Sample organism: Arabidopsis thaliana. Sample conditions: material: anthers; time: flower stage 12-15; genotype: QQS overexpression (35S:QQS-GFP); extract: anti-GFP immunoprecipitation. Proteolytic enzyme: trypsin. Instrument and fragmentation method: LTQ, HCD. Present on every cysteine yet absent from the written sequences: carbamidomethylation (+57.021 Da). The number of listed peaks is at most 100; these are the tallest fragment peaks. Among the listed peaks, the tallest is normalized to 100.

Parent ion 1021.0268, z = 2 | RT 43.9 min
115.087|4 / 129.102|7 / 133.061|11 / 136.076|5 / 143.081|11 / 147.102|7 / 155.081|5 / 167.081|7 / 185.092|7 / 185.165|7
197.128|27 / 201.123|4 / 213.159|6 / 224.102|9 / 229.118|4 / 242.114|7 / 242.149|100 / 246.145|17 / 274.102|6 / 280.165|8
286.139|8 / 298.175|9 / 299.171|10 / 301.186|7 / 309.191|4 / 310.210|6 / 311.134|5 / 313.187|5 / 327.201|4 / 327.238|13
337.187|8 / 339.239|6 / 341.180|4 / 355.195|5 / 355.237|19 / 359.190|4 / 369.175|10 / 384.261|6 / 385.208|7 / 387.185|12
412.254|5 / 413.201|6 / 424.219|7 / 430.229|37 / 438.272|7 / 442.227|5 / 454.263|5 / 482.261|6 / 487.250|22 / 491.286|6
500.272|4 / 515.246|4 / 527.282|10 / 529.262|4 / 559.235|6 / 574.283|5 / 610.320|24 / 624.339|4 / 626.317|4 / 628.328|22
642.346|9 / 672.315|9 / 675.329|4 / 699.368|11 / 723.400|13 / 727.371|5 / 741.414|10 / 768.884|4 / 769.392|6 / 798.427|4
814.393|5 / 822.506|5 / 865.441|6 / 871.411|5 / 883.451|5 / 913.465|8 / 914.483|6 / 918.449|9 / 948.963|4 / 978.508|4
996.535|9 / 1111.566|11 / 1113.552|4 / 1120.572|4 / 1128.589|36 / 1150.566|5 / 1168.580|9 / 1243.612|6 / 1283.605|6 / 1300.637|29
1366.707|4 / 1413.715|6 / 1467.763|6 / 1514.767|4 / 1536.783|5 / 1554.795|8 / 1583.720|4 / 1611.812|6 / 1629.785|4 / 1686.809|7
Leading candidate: AAVIGDTIGDPLKDTSGPSLN
Estimated probability: 99%
Modifications: none | Formula: C87H145N23O33 | Calculated mass: 2040.0375 Da | Precursor mass error: +0.8 ppm | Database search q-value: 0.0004 | Measured neutral mass: 2040.039 Da | Specificity: one end was not made by the enzyme | Order taken from the database: P11-L12, K13-D14, P18-S19
Annotated peaks: 242.15 b3 | 430.23 y4 | 1128.59 y11 | 1300.64 y13 | 610.32 b7-18 | 487.25 y5 | 628.33 b7 | 355.24 b4 | 246.15 y2 | 327.24 a4 | 723.40 b8-18 | 387.19 internal IGDT | 133.06 y1 | 1111.57 y11-17 | 143.08 b2 | 741.41 b8 | 527.28 b6 | 298.18 internal PSL | 642.35 internal PLKDTS | 918.45 y9 | 224.10 internal SGP-18 | 1554.80 b16 | 913.47 b10 | 286.14 internal IGD | 280.17 internal PSL-18 | 167.08 internal PS-18 | 242.11 internal SGP | 1686.81 y17 | 185.09 internal PS | 185.17 internal VI-28 | 385.21 internal VIGD | 1413.72 y14 | 1283.61 y13-17 | 1243.61 y12 | 769.39 b16-17^2 | 413.20 y4-17 | 1467.76 b15 | 384.26 a5 | 1611.81 b17 | 274.10 internal GDT | 213.16 internal VI | 339.24 internal PLK | 412.25 b5 | 355.20 internal GPSL | 574.28 y6 | 1536.78 b16-18 | 155.08 internal GP | 454.26 internal DPLK | 115.09 a2 | 798.43 b9 | 229.12 y2-17 | 1514.77 y15 | 1629.79 y16 | 675.33 y7 | 1366.71 b14 | 201.12 internal SL